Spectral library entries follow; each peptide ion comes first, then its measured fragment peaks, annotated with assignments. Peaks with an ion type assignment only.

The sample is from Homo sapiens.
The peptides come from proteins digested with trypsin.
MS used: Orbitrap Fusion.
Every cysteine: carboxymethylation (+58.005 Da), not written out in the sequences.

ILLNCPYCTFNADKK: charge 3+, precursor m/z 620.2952
120.081   388 (immonium F)
129.102   389 (y1-H2O+)
130.087   139 (y1-NH3+)
136.076   405 (immonium Y)
147.113   213 (y1+)
187.072   147 (int AD)
199.181   999 (a2+)
227.176   562 (b2+)
228.135   460 (int LN)
275.209   254 (y2+)
389.151   147 (int LNC)
557.307   320 (y5-H2O+)
622.790   486 (y10++)
694.790   135 (y11-NH3++)
703.301   299 (y11++)
722.389   165 (y6+)
760.327   161 (y12++)
816.856   141 (y13++)
823.440   191 (y7+)
984.451   362 (y8+)
1244.568   408 (y10+)
P(correct): 0.99